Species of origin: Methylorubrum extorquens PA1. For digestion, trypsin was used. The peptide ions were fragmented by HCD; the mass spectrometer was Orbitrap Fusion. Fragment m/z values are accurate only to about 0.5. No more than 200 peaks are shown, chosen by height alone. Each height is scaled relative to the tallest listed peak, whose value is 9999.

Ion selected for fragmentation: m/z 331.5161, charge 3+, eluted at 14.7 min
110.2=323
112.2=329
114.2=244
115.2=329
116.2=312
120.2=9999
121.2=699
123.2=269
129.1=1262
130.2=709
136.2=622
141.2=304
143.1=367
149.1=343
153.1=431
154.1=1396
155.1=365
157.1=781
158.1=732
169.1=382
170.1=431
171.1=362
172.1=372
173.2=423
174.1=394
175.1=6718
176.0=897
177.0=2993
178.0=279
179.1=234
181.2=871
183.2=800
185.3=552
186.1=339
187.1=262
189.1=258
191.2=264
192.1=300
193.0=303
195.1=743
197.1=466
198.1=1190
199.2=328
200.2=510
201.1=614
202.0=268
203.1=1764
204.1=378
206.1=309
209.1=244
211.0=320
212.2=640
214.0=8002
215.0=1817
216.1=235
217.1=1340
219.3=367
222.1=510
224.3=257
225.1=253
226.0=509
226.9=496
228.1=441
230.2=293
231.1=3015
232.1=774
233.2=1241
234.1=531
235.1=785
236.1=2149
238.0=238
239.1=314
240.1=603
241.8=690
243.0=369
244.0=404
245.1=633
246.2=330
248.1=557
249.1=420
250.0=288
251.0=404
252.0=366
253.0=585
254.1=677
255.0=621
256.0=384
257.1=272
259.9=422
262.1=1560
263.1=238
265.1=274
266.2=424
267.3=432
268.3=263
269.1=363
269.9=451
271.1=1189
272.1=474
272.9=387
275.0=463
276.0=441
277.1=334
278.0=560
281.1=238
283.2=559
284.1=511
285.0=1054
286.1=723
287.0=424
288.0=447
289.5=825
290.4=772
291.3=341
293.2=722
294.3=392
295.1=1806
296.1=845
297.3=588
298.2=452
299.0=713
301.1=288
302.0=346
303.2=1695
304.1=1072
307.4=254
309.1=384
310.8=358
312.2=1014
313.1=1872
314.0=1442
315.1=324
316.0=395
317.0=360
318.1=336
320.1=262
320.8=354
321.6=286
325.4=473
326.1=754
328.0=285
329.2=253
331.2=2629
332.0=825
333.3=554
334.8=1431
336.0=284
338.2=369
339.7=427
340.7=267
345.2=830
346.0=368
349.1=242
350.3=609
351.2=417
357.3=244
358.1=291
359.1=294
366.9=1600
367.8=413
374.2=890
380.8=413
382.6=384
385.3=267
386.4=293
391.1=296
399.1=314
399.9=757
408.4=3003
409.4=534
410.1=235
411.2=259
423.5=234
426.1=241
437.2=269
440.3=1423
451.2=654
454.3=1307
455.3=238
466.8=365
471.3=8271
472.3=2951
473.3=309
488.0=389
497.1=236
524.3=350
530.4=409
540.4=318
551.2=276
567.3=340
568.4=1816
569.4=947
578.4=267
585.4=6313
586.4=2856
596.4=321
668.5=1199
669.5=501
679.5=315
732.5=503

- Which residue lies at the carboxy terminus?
  Arginine, i.e. R.

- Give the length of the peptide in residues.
  Length: 8 residues.

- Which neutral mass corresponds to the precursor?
  The expression (m/z − 1.00728) × 3 evaluates to 991.526 Da.

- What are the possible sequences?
  IFM[Oxidation]NPAKR
Confidence in the match: 0.99
Also possible: none

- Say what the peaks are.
  y1 at 175.1 | y2 at 303.2 | y3 at 374.2 | y4 at 471.3 | y4^2 at 236.1 | y5 at 585.4 | y6^2 at 366.9 | y7^2 at 440.3 | b3 at 408.4 | a2 at 233.2 | immonium F at 120.2 | b3 isotope at 409.4 | y4 isotope at 472.3 | y5 isotope at 586.4

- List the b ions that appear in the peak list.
  b3.

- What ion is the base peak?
  The ion observed at m/z 120.2 is immonium F. It represents the immonium ion of phenylalanine.

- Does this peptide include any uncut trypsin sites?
  1 skipped, after K7.